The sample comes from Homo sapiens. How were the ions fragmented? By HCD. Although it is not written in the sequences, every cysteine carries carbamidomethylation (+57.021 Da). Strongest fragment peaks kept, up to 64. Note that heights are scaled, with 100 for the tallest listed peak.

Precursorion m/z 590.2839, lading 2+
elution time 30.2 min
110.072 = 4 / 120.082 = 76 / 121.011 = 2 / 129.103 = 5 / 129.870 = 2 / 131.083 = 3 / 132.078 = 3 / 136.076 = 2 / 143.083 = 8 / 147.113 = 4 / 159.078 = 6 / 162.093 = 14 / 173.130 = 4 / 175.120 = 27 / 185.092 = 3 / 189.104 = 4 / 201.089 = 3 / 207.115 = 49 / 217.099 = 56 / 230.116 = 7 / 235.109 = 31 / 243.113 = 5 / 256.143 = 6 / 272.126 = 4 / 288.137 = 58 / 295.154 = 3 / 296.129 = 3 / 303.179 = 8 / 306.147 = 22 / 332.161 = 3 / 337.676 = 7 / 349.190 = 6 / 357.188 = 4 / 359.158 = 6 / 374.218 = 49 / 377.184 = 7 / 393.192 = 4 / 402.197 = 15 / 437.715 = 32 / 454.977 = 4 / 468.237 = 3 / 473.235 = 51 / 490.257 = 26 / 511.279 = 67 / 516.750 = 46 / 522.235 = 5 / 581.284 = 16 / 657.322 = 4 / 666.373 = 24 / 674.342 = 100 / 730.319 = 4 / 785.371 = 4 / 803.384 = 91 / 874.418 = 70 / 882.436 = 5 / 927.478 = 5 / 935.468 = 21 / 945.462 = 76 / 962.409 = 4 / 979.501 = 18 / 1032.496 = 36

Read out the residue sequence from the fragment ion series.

A precursor at m/z 590.2839 with charge 2+ means a neutral mass of 1178.553 Da.

y ladder, starting at 19.018 for water plus a proton, read from the C-terminus:
y1 175.120: +156.102 = R
y2 303.179: +128.059 = Q
y3 374.218: +71.039 = A
y4 511.279: +137.061 = H
y5 674.342: +163.063 = Y
y6 803.384: +129.042 = E
y7 874.418: +71.034 = A
y8 945.462: +71.044 = A
y9 1032.496: +87.034 = S
MH+ minus the last y ion: 147.06 = F

We read the b series from the N-terminus, starting from a proton (1.007):
b2 235.109: +234.102 = maybe A + Y, or F + S, or H + P; order not shown
b3 306.147: +71.038 = A
b4 377.184: +71.037 = A

The matched peptide reads FSAAEYHAQR and has a calculated mass of 1178.547 Da.

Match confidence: near certain, 99%
Ion assignments:
110.07: Imm-H
120.08: Imm-F
131.08: int. SA-CO
136.08: Imm-Y
143.08: int. AA
159.08: int. SA
175.12: y(1)
201.09: int. AE
207.12: a(2)
217.10: b(2)-H2O
230.12: int. SAA
235.11: b(2)
272.13: int. AAE
288.14: b(3)-H2O
303.18: y(2)
306.15: b(3)
337.68: y(5)^2
349.19: a(4)
357.19: y(3)-NH3
359.16: int. SAAE
374.22: y(3)
377.18: b(4)
393.19: y(6)-H2O^2
402.20: y(6)^2
437.72: y(7)^2
473.24: y(8)^2
511.28: y(4)
516.75: y(9)^2
581.28: prec-H2O^2
657.32: y(5)-NH3
674.34: y(5)
785.37: y(6)-H2O
803.38: y(6)
874.42: y(7)
945.46: y(8)
1032.50: y(9)